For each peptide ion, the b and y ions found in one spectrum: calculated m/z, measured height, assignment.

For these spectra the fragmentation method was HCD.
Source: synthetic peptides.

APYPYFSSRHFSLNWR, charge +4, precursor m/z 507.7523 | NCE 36
```
- [169.097] 20 [b2]
- [175.119] 17 [y1]
- [332.160] 3 [b3]
- [361.198] 8 [y2]
- [475.241] 25 [y3]
- [480.246] 3 [y7++]
- [566.283] 19 [y13+++]
- [588.325] 17 [y4]
- [601.812] 14 [y9++]
- [645.329] 49 [y10++]
- [675.357] 27 [y5]
- [718.863] 95 [y11++]
- [800.394] 100 [y12++]
- [822.426] 12 [y6]
- [848.921] 63 [y13++]
- [930.452] 3 [y14++]
- [959.485] 10 [y7]
```

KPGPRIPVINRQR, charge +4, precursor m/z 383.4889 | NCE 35
```
- [175.119] 8 [y1]
- [226.155] 1 [b2]
- [230.143] 1 [y3++]
- [287.164] 1 [y4++]
- [294.847] 1 [y7+++]
- [303.178] 2 [y2]
- [343.706] 1 [y5++]
- [393.241] 1 [y6++]
- [416.926] 2 [y10+++]
- [435.934] 9 [y11+++]
- [441.767] 8 [y7++]
- [459.279] 1 [y3]
- [468.285] 100 [y12+++]
- [498.309] 3 [y8++]
- [536.835] 1 [b10++]
- [573.322] 1 [y4]
- [624.886] 1 [y10++]
- [653.397] 1 [y11++]
- [686.406] 1 [y5]
- [785.474] 1 [y6]
- [882.527] 1 [y7]
```

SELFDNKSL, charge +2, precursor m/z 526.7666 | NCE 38
```
- [132.102] 6 [y1]
- [217.082] 100 [b2]
- [219.134] 5 [y2]
- [330.166] 12 [b3]
- [347.229] 14 [y3]
- [362.187] 1 [y6++]
- [461.272] 9 [y4]
- [477.234] 1 [b4]
- [576.299] 11 [y5]
- [592.261] 10 [b5]
- [723.367] 10 [y6]
- [836.451] 3 [y7]
- [921.431] 1 [b8]
```